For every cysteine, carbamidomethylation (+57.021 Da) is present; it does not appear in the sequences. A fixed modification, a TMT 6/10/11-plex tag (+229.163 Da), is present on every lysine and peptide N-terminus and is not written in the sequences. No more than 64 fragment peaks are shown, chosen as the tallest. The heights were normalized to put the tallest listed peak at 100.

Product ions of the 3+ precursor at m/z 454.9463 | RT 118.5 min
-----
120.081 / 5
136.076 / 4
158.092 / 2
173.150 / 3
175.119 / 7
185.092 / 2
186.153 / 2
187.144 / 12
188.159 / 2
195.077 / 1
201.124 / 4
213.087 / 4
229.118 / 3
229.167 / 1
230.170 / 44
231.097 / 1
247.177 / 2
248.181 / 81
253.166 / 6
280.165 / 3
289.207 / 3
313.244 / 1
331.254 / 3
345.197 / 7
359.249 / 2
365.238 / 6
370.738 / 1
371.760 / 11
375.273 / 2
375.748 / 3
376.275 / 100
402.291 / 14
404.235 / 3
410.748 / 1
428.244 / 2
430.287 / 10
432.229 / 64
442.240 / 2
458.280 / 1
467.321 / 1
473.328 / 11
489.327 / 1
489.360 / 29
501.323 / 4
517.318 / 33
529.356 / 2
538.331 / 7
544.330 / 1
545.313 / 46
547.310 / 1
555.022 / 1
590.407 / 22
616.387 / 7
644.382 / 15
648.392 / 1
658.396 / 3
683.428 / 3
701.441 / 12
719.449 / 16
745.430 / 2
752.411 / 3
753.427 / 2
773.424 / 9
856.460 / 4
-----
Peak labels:
376.275	y1 +K
489.360	y2 +L
590.407	y3 +T
719.449	y4 +E
345.197	b1 +D
432.229	b2 +S
545.313	b3 +I
644.382	b4 +V
773.424	b5 +E
359.249	y1-NH3
701.441	y4-H2O
856.460	b6-H2O
404.235	a2
517.318	a3
616.387	a4
745.430	a5
201.124	int. SI
213.087	int. ET-H2O
229.118	int. VE
231.097	int. ET
230.170	intact tag
Peptide call: DSIVETLK (almost certain)
Molecular formula: C55[13C]8H109N11[15N]2O19
Backbone bonds with an ion: 7 of 7
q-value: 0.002
From protein: ATP-dependent RNA helicase DHX29 (DHX29, Q7Z478)
Species: Homo sapiens
Order taken from the database: none

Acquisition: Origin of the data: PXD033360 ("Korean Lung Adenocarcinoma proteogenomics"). The sample derives from Homo sapiens. Sample details: material: lung tissue; clinical group: never-smoker lung adenocarcinoma without EGFR or ALK alteration; extract: tryptic peptides, high-pH reversed-phase fraction, global proteome; fraction: 15. The peptides come from proteins digested with trypsin. Note that the data were acquired on Q Exactive with HCD fragmentation.